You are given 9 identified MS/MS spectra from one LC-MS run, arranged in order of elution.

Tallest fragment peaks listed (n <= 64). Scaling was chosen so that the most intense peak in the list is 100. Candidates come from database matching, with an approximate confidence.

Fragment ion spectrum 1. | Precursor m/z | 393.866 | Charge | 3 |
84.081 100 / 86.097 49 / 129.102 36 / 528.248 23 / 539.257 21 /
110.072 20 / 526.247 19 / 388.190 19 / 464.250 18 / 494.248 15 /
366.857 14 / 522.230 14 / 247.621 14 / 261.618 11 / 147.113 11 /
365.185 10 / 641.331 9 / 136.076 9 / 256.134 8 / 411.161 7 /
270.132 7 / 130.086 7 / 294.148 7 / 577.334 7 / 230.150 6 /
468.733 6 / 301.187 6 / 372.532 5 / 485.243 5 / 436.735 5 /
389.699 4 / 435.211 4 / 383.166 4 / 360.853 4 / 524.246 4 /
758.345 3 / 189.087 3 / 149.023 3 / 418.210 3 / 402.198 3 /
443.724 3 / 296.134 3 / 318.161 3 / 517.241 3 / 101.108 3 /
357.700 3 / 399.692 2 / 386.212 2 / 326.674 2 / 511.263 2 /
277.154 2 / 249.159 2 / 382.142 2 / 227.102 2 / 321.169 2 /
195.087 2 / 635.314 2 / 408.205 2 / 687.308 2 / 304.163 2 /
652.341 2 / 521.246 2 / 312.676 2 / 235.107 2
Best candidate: KDTGHIYAM[Oxidation]K 0.99
Modifications: oxidation on M9; Protein's organism: Homo sapiens; Observed mass: 1178.576 Da
Peak assignments:
| m/z | ion |
|---|---|
| 84.081 | Imm-K-NH3 |
| 86.097 | Imm-L/I |
| 101.108 | a1 |
| 110.072 | Imm-H |
| 129.102 | y1-H2O |
| 130.086 | y1-NH3 |
| 136.076 | Imm-Y |
| 147.113 | y1 |
| 195.087 | int(GH) |
| 227.102 | b2-NH3 |
| 230.150 | y2-CH4SO |
| 235.107 | int(YA) |
| 249.159 | int(IY-CO) |
| 261.618 | b5-NH3++ |
| 270.132 | b5++ |
| 277.154 | int(IY) |
| 294.148 | y2 |
| 296.134 | int(TGH) |
| 301.187 | y3-CH4SO |
| 318.161 | b6-NH3++ |
| 321.169 | y5++ |
| 326.674 | b6++ |
| 357.700 | y6-CH4SO++ |
| 365.185 | y3 |
| 372.532 | precursor-CH4SO+++ |
| 382.142 | int(YAM[Oxidation]) |
| 386.212 | y7-CH4SO++ |
| 388.190 | precursor-NH3+++ |
| 389.699 | y6++ |
| 399.692 | b7-NH3++ |
| 402.198 | b4 |
| 408.205 | b7++ |
| 411.161 | int(DTGH) |
| 418.210 | y7++ |
| 435.211 | b8-NH3++ |
| 436.735 | y8-CH4SO++ |
| 443.724 | b8++ |
| 464.250 | y4-CH4SO |
| 468.733 | y8++ |
| 494.248 | y9-CH4SO++ |
| 511.263 | a5 |
| 517.241 | b9++ |
| 521.246 | b5-H2O |
| 522.230 | b5-NH3 |
| 526.247 | y9++ |
| 528.248 | y4 |
| 539.257 | b5 |
| 577.334 | y5-CH4SO |
| 635.314 | b6-NH3 |
| 641.331 | y5 |
| 652.341 | b6 |

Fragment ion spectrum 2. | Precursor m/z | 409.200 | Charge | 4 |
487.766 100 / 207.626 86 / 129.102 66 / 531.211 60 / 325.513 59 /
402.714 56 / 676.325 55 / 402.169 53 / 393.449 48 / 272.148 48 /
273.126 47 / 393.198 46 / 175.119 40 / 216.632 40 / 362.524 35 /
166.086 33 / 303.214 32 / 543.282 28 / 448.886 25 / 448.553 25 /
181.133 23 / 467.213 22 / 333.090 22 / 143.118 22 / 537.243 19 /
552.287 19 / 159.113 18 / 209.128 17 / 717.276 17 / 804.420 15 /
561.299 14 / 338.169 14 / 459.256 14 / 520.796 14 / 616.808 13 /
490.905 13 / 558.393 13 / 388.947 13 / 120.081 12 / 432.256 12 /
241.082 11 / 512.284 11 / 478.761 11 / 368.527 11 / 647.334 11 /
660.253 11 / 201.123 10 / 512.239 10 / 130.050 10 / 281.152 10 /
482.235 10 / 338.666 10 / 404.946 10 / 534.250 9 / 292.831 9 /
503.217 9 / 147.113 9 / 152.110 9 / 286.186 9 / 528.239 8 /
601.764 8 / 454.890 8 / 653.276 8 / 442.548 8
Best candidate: [Acetyl]-VMEEEGLKDEEKR 0.99
Modifications: acetylation on the N-terminus; Protein's organism: Homo sapiens; Observed mass: 1632.771 Da
Peak assignments:
| m/z | ion |
|---|---|
| 152.110 | y2++ |
| 175.119 | y1 |
| 207.626 | y3-H2O++ |
| 216.632 | y3++ |
| 272.148 | y4-H2O++ |
| 273.126 | b2 |
| 281.152 | y4++ |
| 286.186 | y2-NH3 |
| 303.214 | y2 |
| 325.513 | y8+++ |
| 338.666 | y5++ |
| 368.527 | y9+++ |
| 402.169 | b3 |
| 402.714 | y6++ |
| 404.946 | precursor-NH3++++ |
| 432.256 | y3 |
| 459.256 | y7++ |
| 478.761 | y8-H2O++ |
| 487.766 | y8++ |
| 503.217 | a4 |
| 528.239 | b9-H2O++ |
| 531.211 | b4 |
| 537.243 | b9++ |
| 543.282 | y4-H2O |
| 552.287 | y9++ |
| 561.299 | y4 |
| 601.764 | b10++ |
| 616.808 | y10++ |
| 660.253 | b5 |
| 676.325 | y5 |
| 717.276 | b6 |
| 804.420 | y6 |

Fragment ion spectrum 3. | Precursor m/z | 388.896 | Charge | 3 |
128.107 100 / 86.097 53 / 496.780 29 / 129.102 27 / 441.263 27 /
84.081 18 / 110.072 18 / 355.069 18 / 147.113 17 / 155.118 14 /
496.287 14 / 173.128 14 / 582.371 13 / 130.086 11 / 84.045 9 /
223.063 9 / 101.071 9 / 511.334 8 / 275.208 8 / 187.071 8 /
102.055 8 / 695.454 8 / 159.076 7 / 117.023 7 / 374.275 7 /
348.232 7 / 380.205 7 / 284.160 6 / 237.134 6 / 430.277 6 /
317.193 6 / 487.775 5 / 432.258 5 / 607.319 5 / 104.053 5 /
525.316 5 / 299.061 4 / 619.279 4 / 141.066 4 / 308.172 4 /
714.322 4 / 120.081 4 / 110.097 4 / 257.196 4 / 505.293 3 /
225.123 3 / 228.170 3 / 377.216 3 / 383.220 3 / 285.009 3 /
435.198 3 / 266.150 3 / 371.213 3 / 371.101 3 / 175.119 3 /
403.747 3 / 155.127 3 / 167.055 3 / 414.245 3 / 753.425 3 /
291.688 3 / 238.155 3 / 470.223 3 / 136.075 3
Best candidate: [Acetyl]-LQGEIAHVKK 0.99
Modifications: acetylation on the N-terminus; Protein's organism: Homo sapiens; Observed mass: 1163.666 Da
Peak assignments:
| m/z | ion |
|---|---|
| 84.045 | Imm-E-H2O |
| 84.081 | Imm-K-NH3 |
| 86.097 | Imm-L/I |
| 101.071 | Imm-Q |
| 102.055 | Imm-E |
| 110.072 | Imm-H |
| 128.107 | a1 |
| 129.102 | y1-H2O |
| 130.086 | y1-NH3 |
| 147.113 | y1 |
| 159.076 | int(GE-CO) |
| 187.071 | int(GE) |
| 228.170 | int(VK) |
| 237.134 | int(HV) |
| 257.196 | y2-H2O |
| 266.150 | b2-H2O |
| 275.208 | y2 |
| 284.160 | b2 |
| 291.688 | y5++ |
| 308.172 | int(AHV) |
| 348.232 | y6++ |
| 374.275 | y3 |
| 383.220 | precursor-NH3+++ |
| 403.747 | y7-H2O++ |
| 432.258 | y8-H2O++ |
| 441.263 | y8++ |
| 470.223 | b4 |
| 496.287 | y9-H2O++ |
| 496.780 | y9-NH3++ |
| 505.293 | y9++ |
| 511.334 | y4 |
| 582.371 | y5 |
| 695.454 | y6 |

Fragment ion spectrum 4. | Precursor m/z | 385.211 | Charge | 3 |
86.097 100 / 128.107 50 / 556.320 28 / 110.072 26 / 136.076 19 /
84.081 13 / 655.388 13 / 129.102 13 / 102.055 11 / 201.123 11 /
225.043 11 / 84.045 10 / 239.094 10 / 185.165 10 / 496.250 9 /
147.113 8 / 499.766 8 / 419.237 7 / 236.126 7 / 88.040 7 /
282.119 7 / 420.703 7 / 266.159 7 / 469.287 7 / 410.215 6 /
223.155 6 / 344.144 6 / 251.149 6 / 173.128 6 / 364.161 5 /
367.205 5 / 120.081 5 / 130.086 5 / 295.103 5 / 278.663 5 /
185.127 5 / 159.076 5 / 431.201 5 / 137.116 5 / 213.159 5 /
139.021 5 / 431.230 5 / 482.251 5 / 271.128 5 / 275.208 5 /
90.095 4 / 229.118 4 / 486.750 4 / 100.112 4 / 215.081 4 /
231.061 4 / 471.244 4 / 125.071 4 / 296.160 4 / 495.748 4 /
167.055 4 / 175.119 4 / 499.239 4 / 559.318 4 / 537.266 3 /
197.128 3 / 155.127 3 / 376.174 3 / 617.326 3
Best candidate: [Acetyl]-IDDIVSGHKK 0.99
Modifications: acetylation on the N-terminus; Protein's organism: Homo sapiens; Observed mass: 1152.611 Da
Peak assignments:
| m/z | ion |
|---|---|
| 84.081 | Imm-K-NH3 |
| 86.097 | Imm-L/I |
| 88.040 | Imm-D |
| 110.072 | Imm-H |
| 128.107 | a1 |
| 129.102 | y1-H2O |
| 130.086 | y1-NH3 |
| 147.113 | y1 |
| 185.165 | int(IV-CO) |
| 201.123 | int(DI-CO) |
| 213.159 | int(IV) |
| 229.118 | int(DI) |
| 231.061 | int(DD) |
| 266.159 | int(HK) |
| 271.128 | b2 |
| 275.208 | y2 |
| 278.663 | y5++ |
| 282.119 | int(SGH) |
| 344.144 | int(DDI) |
| 410.215 | int(SGHK) |
| 469.287 | y4 |
| 471.244 | a4 |
| 495.748 | b9-NH3++ |
| 499.239 | b4 |
| 499.766 | y9++ |
| 556.320 | y5 |
| 655.388 | y6 |

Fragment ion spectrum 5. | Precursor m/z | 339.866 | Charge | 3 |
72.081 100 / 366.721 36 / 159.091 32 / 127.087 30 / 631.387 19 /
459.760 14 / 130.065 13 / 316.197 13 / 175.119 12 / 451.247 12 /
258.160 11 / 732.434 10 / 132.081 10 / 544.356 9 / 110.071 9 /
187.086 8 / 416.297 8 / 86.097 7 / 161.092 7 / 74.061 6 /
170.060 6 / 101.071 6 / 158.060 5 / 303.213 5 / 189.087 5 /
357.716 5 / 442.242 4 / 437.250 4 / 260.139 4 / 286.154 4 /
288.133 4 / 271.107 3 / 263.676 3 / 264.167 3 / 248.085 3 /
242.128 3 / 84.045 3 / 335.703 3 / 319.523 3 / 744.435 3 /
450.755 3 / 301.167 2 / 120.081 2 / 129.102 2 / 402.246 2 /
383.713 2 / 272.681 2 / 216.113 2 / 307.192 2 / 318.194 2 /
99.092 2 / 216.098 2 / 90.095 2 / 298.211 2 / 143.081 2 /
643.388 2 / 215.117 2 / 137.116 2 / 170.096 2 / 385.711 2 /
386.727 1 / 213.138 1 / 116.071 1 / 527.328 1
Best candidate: VWTSQLKR 0.99
Modifications: none; Protein's organism: Homo sapiens; Observed mass: 1016.576 Da
Peak assignments:
| m/z | ion |
|---|---|
| 72.081 | Imm-V |
| 74.061 | Imm-T |
| 84.045 | Imm-Q-NH3 |
| 86.097 | Imm-L/I |
| 101.071 | Imm-Q |
| 159.091 | Imm-W |
| 161.092 | int(TS-CO) |
| 175.119 | y1 |
| 189.087 | int(TS) |
| 216.098 | int(SQ) |
| 258.160 | a2 |
| 260.139 | int(WT-CO) |
| 264.167 | y4-NH3++ |
| 272.681 | y4++ |
| 286.154 | b2 |
| 288.133 | int(WT) |
| 303.213 | y2 |
| 307.192 | y5-H2O++ |
| 316.197 | y5++ |
| 357.716 | y6-H2O++ |
| 366.721 | y6++ |
| 416.297 | y3 |
| 450.755 | y7-H2O++ |
| 451.247 | y7-NH3++ |
| 459.760 | y7++ |
| 527.328 | y4-NH3 |
| 544.356 | y4 |
| 631.387 | y5 |
| 732.434 | y6 |

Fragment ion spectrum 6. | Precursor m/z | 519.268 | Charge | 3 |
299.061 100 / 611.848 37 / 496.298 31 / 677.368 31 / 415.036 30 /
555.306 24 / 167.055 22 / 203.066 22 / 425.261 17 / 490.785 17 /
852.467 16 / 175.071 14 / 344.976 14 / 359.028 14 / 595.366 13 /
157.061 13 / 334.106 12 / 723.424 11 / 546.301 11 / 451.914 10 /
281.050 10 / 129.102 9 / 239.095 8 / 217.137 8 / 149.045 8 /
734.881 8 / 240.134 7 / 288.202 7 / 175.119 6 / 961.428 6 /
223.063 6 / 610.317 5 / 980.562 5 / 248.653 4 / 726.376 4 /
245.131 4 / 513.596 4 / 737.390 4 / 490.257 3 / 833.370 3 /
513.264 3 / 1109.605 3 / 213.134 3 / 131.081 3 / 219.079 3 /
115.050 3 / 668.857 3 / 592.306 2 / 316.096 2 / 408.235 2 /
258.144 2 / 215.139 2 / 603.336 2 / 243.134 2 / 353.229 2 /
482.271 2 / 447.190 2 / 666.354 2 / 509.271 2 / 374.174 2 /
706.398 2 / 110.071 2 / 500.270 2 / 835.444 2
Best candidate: SDMLEKEQVAHIR 0.99
Modifications: none; Protein's organism: Homo sapiens; Observed mass: 1554.782 Da
Peak assignments:
| m/z | ion |
|---|---|
| 110.071 | Imm-H |
| 175.071 | a2 |
| 175.119 | y1 |
| 203.066 | b2 |
| 213.134 | y3++ |
| 215.139 | int(LE-CO) |
| 217.137 | int(ML-CO) |
| 240.134 | int(EK-H2O) |
| 243.134 | int(LE) |
| 245.131 | int(ML) |
| 248.653 | y4++ |
| 258.144 | int(EK) |
| 288.202 | y2 |
| 316.096 | b3-H2O |
| 334.106 | b3 |
| 374.174 | int(MLE) |
| 408.235 | y3-NH3 |
| 425.261 | y3 |
| 447.190 | b4 |
| 451.914 | y11+++ |
| 482.271 | y8-NH3++ |
| 490.257 | y12+++ |
| 490.785 | y8++ |
| 496.298 | y4 |
| 500.270 | int(LEKE) |
| 513.264 | precursor-H2O+++ |
| 513.596 | precursor-NH3+++ |
| 546.301 | y9-H2O++ |
| 555.306 | y9++ |
| 595.366 | y5 |
| 603.336 | y10-NH3++ |
| 611.848 | y10++ |
| 668.857 | y11-NH3++ |
| 677.368 | y11++ |
| 706.398 | y6-NH3 |
| 723.424 | y6 |
| 734.881 | y12++ |
| 833.370 | b7 |
| 835.444 | y7-NH3 |
| 852.467 | y7 |
| 961.428 | b8 |
| 980.562 | y8 |
| 1109.605 | y9 |

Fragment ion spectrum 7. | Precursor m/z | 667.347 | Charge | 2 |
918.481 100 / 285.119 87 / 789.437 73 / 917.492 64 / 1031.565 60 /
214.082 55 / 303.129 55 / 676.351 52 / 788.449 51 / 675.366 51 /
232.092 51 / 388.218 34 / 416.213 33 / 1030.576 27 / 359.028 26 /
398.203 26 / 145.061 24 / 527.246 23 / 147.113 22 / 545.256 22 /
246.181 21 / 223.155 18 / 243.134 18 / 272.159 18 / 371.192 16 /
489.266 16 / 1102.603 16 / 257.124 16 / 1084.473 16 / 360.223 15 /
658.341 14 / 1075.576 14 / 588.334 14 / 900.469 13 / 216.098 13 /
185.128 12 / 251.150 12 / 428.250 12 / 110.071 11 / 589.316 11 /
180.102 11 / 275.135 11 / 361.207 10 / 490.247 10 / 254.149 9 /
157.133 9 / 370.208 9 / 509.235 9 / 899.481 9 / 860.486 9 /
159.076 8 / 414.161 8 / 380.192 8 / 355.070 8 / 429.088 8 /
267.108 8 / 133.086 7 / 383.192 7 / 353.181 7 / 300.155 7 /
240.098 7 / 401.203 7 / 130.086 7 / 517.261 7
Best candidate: SGSALELSVEN[Deamidated]VK 0.95 or SGSALELSVENVK picked at isotope +1 0.05
Modifications: deamidation on N11; Protein's organism: Homo sapiens; Observed mass: 1332.679 Da
Peak assignments (first sequence):
| m/z | ion |
|---|---|
| 130.086 | y1-NH3 |
| 145.061 | b2 |
| 147.113 | y1 |
| 157.133 | int(AL-CO) |
| 159.076 | int(SA) |
| 185.128 | int(AL) |
| 214.082 | b3-H2O |
| 216.098 | int(GSA) |
| 232.092 | b3 |
| 243.134 | int(LE) |
| 246.181 | y2 |
| 254.149 | int(SAL-H2O) |
| 272.159 | int(SAL) |
| 275.135 | a4 |
| 285.119 | b4-H2O |
| 303.129 | b4 |
| 361.207 | y3 |
| 388.218 | a5 |
| 398.203 | b5-H2O |
| 401.203 | int(SALE) |
| 416.213 | b5 |
| 490.247 | y4 |
| 517.261 | a6 |
| 527.246 | b6-H2O |
| 545.256 | b6 |
| 589.316 | y5 |
| 658.341 | b7 |
| 676.351 | y6 |
| 789.437 | y7 |
| 900.469 | y8-H2O |
| 918.481 | y8 |
| 1031.565 | y9 |
| 1102.603 | y10 |

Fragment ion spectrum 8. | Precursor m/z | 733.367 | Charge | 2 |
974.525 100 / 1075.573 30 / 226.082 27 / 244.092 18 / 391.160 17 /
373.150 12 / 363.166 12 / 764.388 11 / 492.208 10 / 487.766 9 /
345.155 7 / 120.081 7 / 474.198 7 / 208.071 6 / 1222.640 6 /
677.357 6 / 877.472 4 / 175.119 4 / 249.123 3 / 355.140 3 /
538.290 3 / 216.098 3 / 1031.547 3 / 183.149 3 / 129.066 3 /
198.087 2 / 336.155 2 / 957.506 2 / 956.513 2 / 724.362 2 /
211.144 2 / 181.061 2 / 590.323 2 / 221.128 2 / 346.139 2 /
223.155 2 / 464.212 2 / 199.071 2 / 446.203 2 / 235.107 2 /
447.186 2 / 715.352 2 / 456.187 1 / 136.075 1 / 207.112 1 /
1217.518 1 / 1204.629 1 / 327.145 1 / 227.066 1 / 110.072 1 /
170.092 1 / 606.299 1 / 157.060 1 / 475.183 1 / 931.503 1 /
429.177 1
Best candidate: [Acetyl]-NSFTPLSSSNTIR 0.99
Modifications: acetylation on the N-terminus; Protein's organism: Homo sapiens; Observed mass: 1464.719 Da
Peak assignments:
| m/z | ion |
|---|---|
| 120.081 | Imm-F |
| 129.066 | a1 |
| 157.060 | b1 |
| 175.119 | y1 |
| 183.149 | int(PL-CO) |
| 207.112 | int(SF-CO) |
| 211.144 | int(PL) |
| 216.098 | a2 |
| 221.128 | int(FT-CO) |
| 226.082 | b2-H2O |
| 227.066 | b2-NH3 |
| 235.107 | int(SF) |
| 244.092 | b2 |
| 249.123 | int(FT) |
| 336.155 | int(SFT) |
| 363.166 | a3 |
| 373.150 | b3-H2O |
| 391.160 | b3 |
| 464.212 | a4 |
| 474.198 | b4-H2O |
| 475.183 | b4-NH3 |
| 487.766 | y9++ |
| 492.208 | b4 |
| 538.290 | y10++ |
| 590.323 | y5 |
| 677.357 | y6 |
| 724.362 | precursor-H2O++ |
| 764.388 | y7 |
| 877.472 | y8 |
| 956.513 | y9-H2O |
| 957.506 | y9-NH3 |
| 974.525 | y9 |
| 1075.573 | y10 |
| 1204.629 | y11-H2O |
| 1222.640 | y11 |

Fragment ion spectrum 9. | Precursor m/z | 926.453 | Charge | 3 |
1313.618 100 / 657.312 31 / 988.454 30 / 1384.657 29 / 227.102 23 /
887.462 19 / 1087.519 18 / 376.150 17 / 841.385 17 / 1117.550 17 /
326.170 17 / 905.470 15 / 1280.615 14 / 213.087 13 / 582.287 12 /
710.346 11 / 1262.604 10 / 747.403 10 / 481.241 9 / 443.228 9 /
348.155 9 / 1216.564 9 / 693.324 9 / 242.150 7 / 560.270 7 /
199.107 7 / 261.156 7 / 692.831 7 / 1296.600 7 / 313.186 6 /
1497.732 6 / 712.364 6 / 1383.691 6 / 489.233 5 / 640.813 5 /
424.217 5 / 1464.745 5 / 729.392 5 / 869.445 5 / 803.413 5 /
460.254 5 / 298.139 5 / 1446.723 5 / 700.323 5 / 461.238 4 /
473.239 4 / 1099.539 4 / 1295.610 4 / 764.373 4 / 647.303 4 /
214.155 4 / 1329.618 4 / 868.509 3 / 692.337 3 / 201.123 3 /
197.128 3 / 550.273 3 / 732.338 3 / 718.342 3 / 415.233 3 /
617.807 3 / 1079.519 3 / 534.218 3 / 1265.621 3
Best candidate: QLAFSTVGTPDYIAPEVFMQTGYNK 0.99
Modifications: none; Protein's organism: Homo sapiens; Observed mass: 2776.337 Da
Peak assignments:
| m/z | ion |
|---|---|
| 199.107 | int(TP) |
| 201.123 | int(TV) |
| 213.087 | int(PD) |
| 214.155 | a2 |
| 227.102 | int(PE) |
| 242.150 | b2 |
| 261.156 | y2 |
| 298.139 | int(APE) |
| 313.186 | b3 |
| 326.170 | int(PEV) |
| 376.150 | int(PDY) |
| 424.217 | y3 |
| 443.228 | b4-NH3 |
| 460.254 | b4 |
| 473.239 | int(PEVF) |
| 481.241 | y4 |
| 489.233 | int(PDYI) |
| 560.270 | int(PDYIA) |
| 582.287 | y5 |
| 657.312 | y11++ |
| 692.337 | y6-H2O |
| 692.831 | y12++ |
| 693.324 | y6-NH3 |
| 710.346 | y6 |
| 729.392 | b7-H2O |
| 732.338 | int(PEVFMQ) |
| 747.403 | b7 |
| 841.385 | y7 |
| 887.462 | b9-H2O |
| 905.470 | b9 |
| 988.454 | y8 |
| 1087.519 | y9 |
| 1099.539 | b11-H2O |
| 1117.550 | b11 |
| 1216.564 | y10 |
| 1262.604 | b12-H2O |
| 1280.615 | b12 |
| 1295.610 | y11-H2O |
| 1296.600 | y11-NH3 |
| 1313.618 | y11 |
| 1384.657 | y12 |
| 1446.723 | b14-H2O |
| 1464.745 | b14 |
| 1497.732 | y13 |

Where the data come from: Species of origin: Homo sapiens. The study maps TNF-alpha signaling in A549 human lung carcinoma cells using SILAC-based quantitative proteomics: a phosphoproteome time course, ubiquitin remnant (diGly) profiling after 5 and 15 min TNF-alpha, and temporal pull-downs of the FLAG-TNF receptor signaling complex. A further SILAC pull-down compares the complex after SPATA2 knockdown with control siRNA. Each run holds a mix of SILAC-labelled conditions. Experimental condition: strain: A549; material: cells; treatment: TNF-alpha; extract: FLAG-TNF receptor complex pull-down, in-gel digestion; method: SILAC labelling; fraction: 5. Digestion protease: trypsin. Precursors were fragmented using HCD.